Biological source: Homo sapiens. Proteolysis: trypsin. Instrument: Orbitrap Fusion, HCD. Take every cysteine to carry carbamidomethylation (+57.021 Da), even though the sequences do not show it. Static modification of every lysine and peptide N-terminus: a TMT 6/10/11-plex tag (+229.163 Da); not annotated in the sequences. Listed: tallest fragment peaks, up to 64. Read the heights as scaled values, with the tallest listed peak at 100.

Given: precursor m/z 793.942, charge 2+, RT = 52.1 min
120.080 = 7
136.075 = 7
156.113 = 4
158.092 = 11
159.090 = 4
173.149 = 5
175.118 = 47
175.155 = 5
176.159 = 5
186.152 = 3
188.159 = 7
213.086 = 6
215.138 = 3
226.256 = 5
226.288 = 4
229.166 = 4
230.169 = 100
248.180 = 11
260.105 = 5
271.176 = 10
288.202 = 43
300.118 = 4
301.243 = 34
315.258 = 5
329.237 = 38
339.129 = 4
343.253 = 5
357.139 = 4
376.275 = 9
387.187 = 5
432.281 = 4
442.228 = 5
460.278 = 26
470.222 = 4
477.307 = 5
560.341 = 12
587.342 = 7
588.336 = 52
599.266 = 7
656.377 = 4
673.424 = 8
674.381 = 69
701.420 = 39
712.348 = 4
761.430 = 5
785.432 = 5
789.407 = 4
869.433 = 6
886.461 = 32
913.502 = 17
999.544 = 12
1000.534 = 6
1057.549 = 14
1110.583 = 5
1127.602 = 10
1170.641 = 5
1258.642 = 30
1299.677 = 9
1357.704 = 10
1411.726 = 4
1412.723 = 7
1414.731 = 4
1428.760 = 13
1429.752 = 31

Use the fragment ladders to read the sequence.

The 2+ precursor ion, m/z 793.942, has neutral mass 1585.869 Da.

The y series is read from the C-terminus and starts from water plus a proton (19.018):
y1 175.118: +156.100 = R
y2 288.202: +113.084 = L/I
y(n) 674.381: +386.179 = a gap (residues unknown)
y(n) 789.407: +115.026 = D
y(n) 886.461: +97.054 = P
y(n) 999.544: +113.083 = L/I
y(n) 1127.602: +128.058 = Q
y(n) 1258.642: +131.040 = M
Step from the final y ion to the whole peptide (MH+): 328.23 = V with the terminal +229.16

The b-ion series, read from the N-terminus, with a start of 1.007 (one proton):
b1 329.237: +328.230 = V with the terminal +229.16
b2 460.278: +131.041 = M
b3 588.336: +128.058 = Q
b4 701.420: +113.084 = L/I
b6 913.502: +212.082 = possibly D + P (order not shown)
b7 1000.534: +87.032 = S
b8 1057.549: +57.015 = G
b9 1170.641: +113.092 = L/I
b10 1299.677: +129.036 = E
MH+ minus water minus the last b ion: 269.19 = possibly L/I + R (order not shown)

Assigned peptide VMQLPDSGLEIR, theoretical mass 1585.870 Da. The ladders do not distinguish L from I.

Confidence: 99%
Marked peaks:
- 175.12: y1
- 288.20: y2
- 674.38: y6
- 789.41: y7
- 886.46: y8
- 999.54: y9
- 1127.60: y10
- 1258.64: y11
- 329.24: b1
- 460.28: b2
- 588.34: b3
- 701.42: b4
- 913.50: b6
- 1000.53: b7
- 1057.55: b8
- 1170.64: b9
- 1299.68: b10
- 158.09: y1-NH3
- 271.18: y2-NH3
- 656.38: y6-H2O
- 869.43: y8-NH3
- 1110.58: y10-NH3
- 301.24: a1
- 432.28: a2
- 560.34: a3
- 673.42: a4
- 785.43: p-NH3++
- 213.09: internal-PD
- 260.11: internal-MQ
- 300.12: internal-PDS
- 357.14: internal-PDSG
- 387.19: internal-SGLE
- 470.22: internal-PDSGL
- 599.27: internal-PDSGLE
- 230.17: tag ion